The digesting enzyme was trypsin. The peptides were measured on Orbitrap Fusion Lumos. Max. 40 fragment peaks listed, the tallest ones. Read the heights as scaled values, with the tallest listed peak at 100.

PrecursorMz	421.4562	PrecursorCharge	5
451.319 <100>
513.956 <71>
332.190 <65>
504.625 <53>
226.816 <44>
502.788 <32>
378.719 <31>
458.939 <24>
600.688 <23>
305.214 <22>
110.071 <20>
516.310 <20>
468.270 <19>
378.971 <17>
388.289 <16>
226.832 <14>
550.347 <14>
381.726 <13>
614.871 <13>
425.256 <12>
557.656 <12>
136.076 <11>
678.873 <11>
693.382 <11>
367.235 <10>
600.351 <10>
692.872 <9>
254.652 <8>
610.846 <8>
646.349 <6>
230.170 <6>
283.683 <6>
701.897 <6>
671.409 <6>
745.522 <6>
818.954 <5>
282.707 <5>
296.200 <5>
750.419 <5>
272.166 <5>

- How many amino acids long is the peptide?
  12 residues.

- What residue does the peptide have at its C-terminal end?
  Lysine (K)

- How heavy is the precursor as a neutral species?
  Taking the proton mass 1.00728 off the m/z and then multiplying by 5 gives 2102.245 Da.

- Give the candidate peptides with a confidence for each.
  (tmtpro)-RSDVIEIREHLK(tmtpro)
Match confidence: 99%

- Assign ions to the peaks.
  110.071: H immonium
282.707: y2++
305.214: tag ion
332.190: b3++
367.235: y6+++
381.726: b4++
425.256: b8+++
451.319: y1+
468.270: b9+++
502.788: b6++
513.956: b10+++
550.347: y6++
614.871: y7++
646.349: b3-NH3+
671.409: y8++
693.382: b9-NH3++
701.897: b9++

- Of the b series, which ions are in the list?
  b3, b4, b6, b8, b9 and b10.